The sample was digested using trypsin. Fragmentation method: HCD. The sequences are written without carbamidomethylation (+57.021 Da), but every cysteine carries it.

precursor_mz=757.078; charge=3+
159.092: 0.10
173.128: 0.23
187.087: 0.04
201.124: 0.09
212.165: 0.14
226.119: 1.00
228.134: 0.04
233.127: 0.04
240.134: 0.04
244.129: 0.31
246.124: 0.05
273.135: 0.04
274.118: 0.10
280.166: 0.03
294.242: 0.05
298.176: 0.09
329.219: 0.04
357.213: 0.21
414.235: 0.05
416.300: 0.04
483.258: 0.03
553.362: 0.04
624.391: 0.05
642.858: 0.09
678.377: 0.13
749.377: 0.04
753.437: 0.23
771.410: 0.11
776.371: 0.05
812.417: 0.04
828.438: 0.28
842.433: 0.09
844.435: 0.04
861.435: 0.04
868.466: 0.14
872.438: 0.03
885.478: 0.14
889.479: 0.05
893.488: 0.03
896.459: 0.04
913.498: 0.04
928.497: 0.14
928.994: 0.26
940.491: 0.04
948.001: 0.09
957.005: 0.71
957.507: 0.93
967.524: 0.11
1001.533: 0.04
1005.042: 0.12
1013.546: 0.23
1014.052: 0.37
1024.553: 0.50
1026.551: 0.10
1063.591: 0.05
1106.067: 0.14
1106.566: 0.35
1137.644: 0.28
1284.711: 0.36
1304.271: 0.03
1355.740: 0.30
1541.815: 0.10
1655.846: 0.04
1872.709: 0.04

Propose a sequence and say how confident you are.
(+43.01)-TVLGSINWAFLGVDEAHRLK
Posterior probability: 99%

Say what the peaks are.
159.092 is immonium W | 173.128 is internal SI-CO | 201.124 is internal SI | 226.119 is b2-H2O | 228.134 is internal IN | 244.129 is b2 | 329.219 is a3 | 357.213 is b3 | 414.235 is b4 | 416.300 is y3 | 483.258 is b5-H2O | 553.362 is y4 | 624.391 is y5 | 642.858 is y11++ | 678.377 is y12++ | 753.437 is y6 | 771.410 is y13++ | 828.438 is y14++ | 868.466 is y7 | 896.459 is b8-H2O | 928.497 is y16++ | 928.994 is y16++ isotope | 948.001 is y17-H2O++ | 957.005 is y17++ | 957.507 is y17++ isotope | 967.524 is y8 | 1005.042 is y18-NH3++ | 1013.546 is y18++ | 1014.052 is y18++ isotope | 1024.553 is y9 | 1137.644 is y10 | 1284.711 is y11 | 1355.740 is y12 | 1541.815 is y13 | 1655.846 is y14

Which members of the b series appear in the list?
b2, b3 and b4.

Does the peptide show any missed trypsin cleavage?
Uncut after R18; total 1.

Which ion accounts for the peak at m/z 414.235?
m/z 414.235, ion b4, the first 4 residues (TVLG), charge 1+.